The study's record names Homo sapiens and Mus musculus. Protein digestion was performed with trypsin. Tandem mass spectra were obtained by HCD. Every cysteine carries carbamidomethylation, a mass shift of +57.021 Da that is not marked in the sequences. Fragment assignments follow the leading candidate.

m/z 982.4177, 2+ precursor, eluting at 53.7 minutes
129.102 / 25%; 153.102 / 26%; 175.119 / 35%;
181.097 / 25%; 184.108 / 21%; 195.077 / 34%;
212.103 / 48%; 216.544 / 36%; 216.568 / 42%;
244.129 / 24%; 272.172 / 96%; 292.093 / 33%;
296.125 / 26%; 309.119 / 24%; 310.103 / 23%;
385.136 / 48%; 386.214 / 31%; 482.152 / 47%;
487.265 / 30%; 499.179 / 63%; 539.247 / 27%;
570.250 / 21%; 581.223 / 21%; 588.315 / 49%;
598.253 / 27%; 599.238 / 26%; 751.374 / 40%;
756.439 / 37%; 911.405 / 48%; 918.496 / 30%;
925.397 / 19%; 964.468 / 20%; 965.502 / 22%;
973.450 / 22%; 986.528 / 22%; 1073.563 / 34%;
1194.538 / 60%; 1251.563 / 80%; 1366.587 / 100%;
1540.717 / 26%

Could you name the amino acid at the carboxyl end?
Arginine (R).

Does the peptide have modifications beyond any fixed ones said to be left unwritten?
Yes, this peptide carries deamidation on N7.

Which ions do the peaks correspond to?
175.119  y(1) +R
272.172  y(2) +P
386.214  y(3) +N
487.265  y(4) +T
588.315  y(5) +T
751.374  y(6) +Y
911.405  y(7) +C
1194.538  y(9) +PW
1251.563  y(10) +G
1366.587  y(11) +N(+0.98)
925.397  y(16)^2
212.103  b(2) +NP
499.179  b(5) +DGD
598.253  b(6) +V
195.077  b(2)-NH3
309.119  b(3)-H2O
310.103  b(3)-NH3
482.152  b(5)-NH3
581.223  b(6)-NH3
184.108  a(2)
570.250  a(6)
385.136  int(PDGD)

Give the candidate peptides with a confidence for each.
NPDGDVN(+0.98)GPWCYTTNPR
Assignment confidence: 0.99